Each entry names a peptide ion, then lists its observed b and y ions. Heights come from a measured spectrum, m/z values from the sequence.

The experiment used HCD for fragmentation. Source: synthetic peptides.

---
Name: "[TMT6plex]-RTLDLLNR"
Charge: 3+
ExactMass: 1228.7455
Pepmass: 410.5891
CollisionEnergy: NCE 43
mz: [175.119, 193.639, 244.163, 289.162, 300.705, 358.219, 386.271, 402.246, 414.761, 471.303, 487.319, 515.330, 528.324, 600.403, 630.357, 715.430, 743.441, 828.514, 844.489]
abundance: [32, 9, 7, 15, 4, 100, 1, 20, 7, 5, 1, 20, 1, 2, 8, 6, 2, 1, 2]
annotation: ["y1", "b1(2+)", "b2(2+)", "y2", "b3(2+)", "b4(2+)", "b1", "y3", "b5(2+)", "b6(2+)", "b2", "y4", "b7(2+)", "b3", "y5", "b4", "y6", "b5", "y7"]

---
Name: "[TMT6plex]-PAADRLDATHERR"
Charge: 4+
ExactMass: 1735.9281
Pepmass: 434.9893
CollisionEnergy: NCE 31
mz: [166.114, 175.119, 230.635, 299.164, 331.220, 349.688, 370.716, 385.207, 398.260, 442.720, 460.263, 469.297, 484.772, 499.262, 520.290, 521.613, 570.814, 584.324, 639.344, 703.865]
abundance: [38, 40, 3, 6, 7, 4, 12, 100, 17, 24, 6, 8, 42, 19, 7, 35, 17, 26, 4, 15]
annotation: ["y2(2+)", "y1", "y3(2+)", "y4(2+)", "y2", "y5(2+)", "b5(2+)", "y6(2+)", "b2", "y7(2+)", "y3", "b3", "b7(2+)", "y8(2+)", "b8(2+)", "b12(3+)", "b9(2+)", "b4", "b10(2+)", "b11(2+)"]

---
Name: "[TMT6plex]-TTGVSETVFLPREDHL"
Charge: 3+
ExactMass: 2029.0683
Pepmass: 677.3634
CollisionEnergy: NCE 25
mz: [132.102, 269.161, 331.218, 383.696, 384.188, 432.266, 440.238, 489.287, 513.772, 563.306, 588.355, 613.830, 669.331, 675.387, 721.867, 759.430, 766.384, 804.430, 823.951, 850.436, 879.468, 881.465, 905.478, 949.994, 1004.546, 1026.537, 1125.605, 1151.615, 1226.653, 1264.699]
abundance: [4, 18, 2, 22, 16, 2, 17, 8, 43, 18, 40, 22, 5, 19, 5, 4, 100, 31, 12, 2, 30, 50, 35, 13, 28, 62, 9, 12, 5, 3]
annotation: ["y1", "y2", "b1", "y6(2+)", "y3", "b2", "y7(2+)", "b3", "y8(2+)", "y9(2+)", "b4", "y10(2+)", "y5", "b5", "y12(2+)", "b12(2+)", "y6", "b6", "b13(2+)", "y15(2+)", "y7", "b14(2+)", "b7", "b15(2+)", "b8", "y8", "y9", "b9", "y10", "b10"]

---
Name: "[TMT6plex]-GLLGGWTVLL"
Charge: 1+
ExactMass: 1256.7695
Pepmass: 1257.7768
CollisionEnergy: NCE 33
mz: [245.186, 287.192, 344.254, 400.276, 513.360, 570.381, 627.403, 813.482, 914.530, 1013.598, 1126.682]
abundance: [2, 36, 3, 100, 82, 45, 70, 48, 62, 35, 9]
annotation: ["y2", "b1", "y3", "b2", "b3", "b4", "b5", "b6", "b7", "b8", "b9"]

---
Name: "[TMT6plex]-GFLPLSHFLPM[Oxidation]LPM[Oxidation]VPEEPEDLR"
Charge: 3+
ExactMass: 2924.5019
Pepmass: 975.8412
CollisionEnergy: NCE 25
mz: [175.119, 288.203, 403.230, 491.290, 492.735, 547.344, 564.824, 621.366, 629.325, 664.314, 669.892, 720.856, 743.410, 757.481, 758.368, 799.952, 842.900, 844.513, 899.442, 921.996, 971.530, 981.572, 984.463, 1041.505, 1083.532, 1084.578, 1128.640, 1149.099, 1230.567, 1241.724, 1319.660, 1320.166, 1327.620, 1376.202, 1440.704, 1485.812, 1598.897, 1684.792]
abundance: [3, 25, 2, 33, 1, 7, 83, 100, 14, 14, 3, 4, 26, 4, 5, 61, 63, 11, 8, 9, 31, 11, 41, 2, 4, 4, 14, 9, 2, 50, 11, 10, 49, 2, 6, 2, 6, 24]
annotation: ["y1", "y2", "y3", "b7(2+)", "y8(2+)", "b3", "b8(2+)", "b9(2+)", "y5", "y11(2+)", "b10(2+)", "y12(2+)", "b11(2+)", "b5", "y6", "b12(2+)", "y14(2+)", "b6", "y15(2+)", "b14(2+)", "b15(2+)", "b7", "y8", "y17(2+)", "y9", "b17(2+)", "b8", "b18(2+)", "y10", "b9", "b21(2+)", "y22(2+)", "y11", "b22(2+)", "y12", "b11", "b12", "y14"]

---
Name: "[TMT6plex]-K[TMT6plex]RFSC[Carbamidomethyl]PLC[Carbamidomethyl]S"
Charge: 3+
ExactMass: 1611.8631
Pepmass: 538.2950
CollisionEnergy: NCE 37
mz: [106.050, 266.081, 294.218, 372.268, 445.802, 476.217, 489.318, 569.334, 587.428, 617.860, 674.402, 754.418]
abundance: [30, 85, 2, 9, 6, 4, 28, 100, 2, 76, 85, 2]
annotation: ["y1", "y2", "b1(2+)", "b2(2+)", "b3(2+)", "y4", "b4(2+)", "b5(2+)", "b1", "b6(2+)", "b7(2+)", "b8(2+)"]

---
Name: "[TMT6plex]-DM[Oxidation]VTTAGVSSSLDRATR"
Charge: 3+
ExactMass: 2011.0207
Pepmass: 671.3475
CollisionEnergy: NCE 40
mz: [175.119, 252.156, 276.167, 309.670, 345.197, 347.204, 409.728, 453.244, 492.233, 496.760, 503.305, 546.294, 574.805, 591.301, 610.323, 618.332, 660.847, 692.349, 711.371, 760.905, 793.396, 833.419, 834.423, 864.433, 905.480, 919.462, 921.455, 992.512, 1020.523, 1091.580, 1148.602, 1219.639, 1320.687, 1421.734]
abundance: [64, 100, 7, 3, 44, 33, 10, 11, 15, 11, 29, 6, 11, 14, 44, 4, 42, 9, 38, 18, 15, 1, 2, 8, 6, 2, 25, 15, 2, 2, 8, 4, 2, 2]
annotation: ["y1", "y4(2+)", "y2", "y5(2+)", "b1", "y3", "y7(2+)", "y8(2+)", "b2", "y9(2+)", "y4", "y10(2+)", "y11(2+)", "b3", "y12(2+)", "y5", "y13(2+)", "b4", "y14(2+)", "y15(2+)", "b5", "b14(2+)", "y16(2+)", "b6", "y8", "b16(2+)", "b7", "y9", "b8", "y10", "y11", "y12", "y13", "y14"]

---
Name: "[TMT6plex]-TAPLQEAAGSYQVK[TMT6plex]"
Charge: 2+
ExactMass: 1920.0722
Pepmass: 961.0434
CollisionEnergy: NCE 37
mz: [331.218, 376.276, 402.255, 475.344, 499.308, 603.403, 612.392, 740.450, 760.420, 766.466, 853.498, 869.493, 910.520, 940.530, 981.557, 1011.567, 1052.594, 1068.589, 1155.621, 1181.636, 1309.695, 1318.684, 1422.779, 1446.743, 1519.832, 1545.811, 1590.869]
abundance: [86, 95, 100, 38, 9, 26, 25, 26, 1, 21, 14, 32, 35, 22, 28, 15, 26, 9, 9, 17, 10, 4, 4, 7, 18, 3, 4]
annotation: ["b1", "y1", "b2", "y2", "b3", "y3", "b4", "b5", "y12(2+)", "y4", "y5", "b6", "y6", "b7", "y7", "b8", "y8", "b9", "b10", "y9", "y10", "b11", "y11", "b12", "y12", "b13", "y13"]

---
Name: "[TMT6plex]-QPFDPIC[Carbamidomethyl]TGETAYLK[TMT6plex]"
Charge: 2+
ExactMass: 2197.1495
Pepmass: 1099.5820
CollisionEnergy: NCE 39
mz: [358.229, 376.276, 455.282, 489.360, 602.350, 652.423, 717.377, 723.460, 814.430, 824.508, 927.514, 953.551, 1010.572, 1087.544, 1111.620, 1271.650, 1374.656, 1384.734, 1481.787, 1596.814]
abundance: [100, 46, 7, 24, 9, 21, 65, 14, 4, 12, 6, 4, 10, 2, 9, 8, 1, 2, 10, 1]
annotation: ["b1", "y1", "b2", "y2", "b3", "y3", "b4", "y4", "b5", "y5", "b6", "y6", "y7", "b7", "y8", "y9", "b10", "y10", "y11", "y12"]

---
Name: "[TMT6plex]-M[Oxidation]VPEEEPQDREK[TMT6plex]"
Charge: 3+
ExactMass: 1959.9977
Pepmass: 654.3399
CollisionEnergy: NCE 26
mz: [331.213, 376.276, 377.206, 388.727, 476.274, 501.283, 505.318, 565.804, 630.325, 702.369, 728.851, 743.373, 792.907, 831.412, 960.455, 1300.593]
abundance: [57, 3, 6, 1, 11, 100, 2, 56, 25, 7, 2, 25, 9, 16, 27, 8]
annotation: ["y3(2+)", "y1", "b1", "y4(2+)", "b2", "y6(2+)", "y2", "y7(2+)", "y8(2+)", "b4", "b10(2+)", "y10(2+)", "y11(2+)", "b5", "b6", "b9"]